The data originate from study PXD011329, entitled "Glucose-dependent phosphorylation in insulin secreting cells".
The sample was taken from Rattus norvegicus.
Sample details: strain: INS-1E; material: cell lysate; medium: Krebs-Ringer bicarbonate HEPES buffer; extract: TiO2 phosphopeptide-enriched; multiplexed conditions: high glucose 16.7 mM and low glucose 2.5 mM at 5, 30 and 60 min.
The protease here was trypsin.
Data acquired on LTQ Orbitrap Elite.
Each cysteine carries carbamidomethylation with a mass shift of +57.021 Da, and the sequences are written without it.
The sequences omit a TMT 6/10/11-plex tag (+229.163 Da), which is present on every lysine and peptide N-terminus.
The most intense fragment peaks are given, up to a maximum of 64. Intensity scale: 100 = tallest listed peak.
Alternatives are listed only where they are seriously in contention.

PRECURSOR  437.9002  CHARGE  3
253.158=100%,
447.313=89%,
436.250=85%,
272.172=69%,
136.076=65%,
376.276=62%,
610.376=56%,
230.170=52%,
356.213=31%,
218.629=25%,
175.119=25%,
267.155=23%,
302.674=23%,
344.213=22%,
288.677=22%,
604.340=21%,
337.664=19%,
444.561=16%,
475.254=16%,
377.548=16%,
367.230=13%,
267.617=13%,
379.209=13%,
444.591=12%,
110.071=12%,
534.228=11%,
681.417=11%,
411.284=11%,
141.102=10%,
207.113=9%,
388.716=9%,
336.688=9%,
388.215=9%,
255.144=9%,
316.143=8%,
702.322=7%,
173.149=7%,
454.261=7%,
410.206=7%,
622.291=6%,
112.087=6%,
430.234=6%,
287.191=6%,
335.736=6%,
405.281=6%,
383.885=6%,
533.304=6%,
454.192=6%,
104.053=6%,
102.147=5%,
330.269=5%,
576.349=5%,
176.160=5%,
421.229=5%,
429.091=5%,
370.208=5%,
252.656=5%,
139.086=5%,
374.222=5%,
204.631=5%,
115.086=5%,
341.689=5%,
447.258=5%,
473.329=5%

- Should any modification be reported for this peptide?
  Yes, modified as follows: phosphorylation on S2.

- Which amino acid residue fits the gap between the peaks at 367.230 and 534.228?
  gap=166.998; residue=serine (S) with phosphorylation; residue mass=166.998

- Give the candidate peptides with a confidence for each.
  HS[Phospho]PAYAK, 0.99

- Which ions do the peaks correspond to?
  immonium H	110.071
immonium Y	136.076
b2-H3PO4++	218.629
tag ion	230.170
b3-H3PO4++	267.155
b2++	267.617
b4-H3PO4++	302.674
b3++	316.143
b1	367.230
y1	376.276
b2-H3PO4	436.250
y2	447.313
b3-H3PO4	533.304
b2	534.228
b4-H3PO4	604.340
y3	610.376
y4	681.417
b4	702.322

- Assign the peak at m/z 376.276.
  What appears at m/z 376.276 is y1, namely the last residue (K), charge 1+.

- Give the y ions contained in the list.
  y1, y2, y3 and y4.

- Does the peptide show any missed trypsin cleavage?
  There are none.